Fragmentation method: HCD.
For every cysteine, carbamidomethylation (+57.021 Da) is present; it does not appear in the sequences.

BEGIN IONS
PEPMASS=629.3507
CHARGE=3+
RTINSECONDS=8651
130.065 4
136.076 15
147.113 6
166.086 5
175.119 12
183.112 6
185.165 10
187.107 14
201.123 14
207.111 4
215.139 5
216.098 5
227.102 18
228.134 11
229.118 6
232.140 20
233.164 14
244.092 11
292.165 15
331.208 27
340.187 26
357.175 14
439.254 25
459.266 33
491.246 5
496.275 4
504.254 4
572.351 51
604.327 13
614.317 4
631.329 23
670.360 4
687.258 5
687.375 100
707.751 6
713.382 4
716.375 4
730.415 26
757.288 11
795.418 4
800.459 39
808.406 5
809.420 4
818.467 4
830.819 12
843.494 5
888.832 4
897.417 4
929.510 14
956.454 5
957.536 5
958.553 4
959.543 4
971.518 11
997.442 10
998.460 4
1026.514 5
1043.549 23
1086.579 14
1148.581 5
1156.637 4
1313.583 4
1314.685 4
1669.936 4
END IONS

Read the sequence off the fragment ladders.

The precursor ion (m/z 629.3507, charge 3+) has a neutral mass of 1885.030 Da.

The y series is read from the C-terminus and starts from water plus a proton (19.018):
y1 175.119: +156.101 = R
y2 232.140: +57.021 = G
y3 331.208: +99.068 = V
y4 459.266: +128.058 = Q
y5 572.351: +113.085 = L/I
y6 687.375: +115.024 = D
y7 800.459: +113.084 = L/I
y8 929.510: +129.051 = E
y9 1043.549: +114.039 = N
y10 1156.637: +113.088 = L/I
What is left from the last y ion to MH+: 729.40 = residues not identified by this step

b ions: N-terminus first, starting mass one proton (1.007):
b2 292.165: +291.158 = a gap, perhaps K + Y
b 730.415: +438.250 = residues not identified by this step
b 843.494: +113.079 = L/I
b 957.536: +114.042 = N
b 1086.579: +129.043 = E
b 1314.685: +228.106 = a gap, perhaps D + L/I, or E + V, or M + P

Sequence with mass gaps: [gap 291.158][gap 438.250]LNELDLQVGR. L stands for leucine or isoleucine, which have the same mass.

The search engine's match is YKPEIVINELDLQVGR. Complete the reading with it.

Gap 291.158 -> YK (291.158)
Gap 438.250 -> PEIV (438.248)
Total: 1885.031 Da calculated, 1885.030 Da from the precursor.

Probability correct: 99%
Annotation:
- 136.076: immonium Y
- 175.119: y1
- 201.123: internal-LD-CO
- 216.098: internal-NE-CO
- 227.102: internal-PE
- 228.134: internal-IN
- 229.118: internal-LD
- 232.140: y2
- 244.092: internal-NE
- 292.165: b2
- 331.208: y3
- 340.187: internal-PEI
- 357.175: internal-INE
- 439.254: internal-PEIV
- 459.266: y4
- 572.351: y5
- 614.317: b5-NH3
- 670.360: y6-NH3
- 687.375: y6
- 713.382: b6-NH3
- 730.415: b6
- 800.459: y7
- 843.494: b7
- 929.510: y8
- 957.536: b8
- 1026.514: y9-NH3
- 1043.549: y9
- 1086.579: b9
- 1156.637: y10
- 1314.685: b11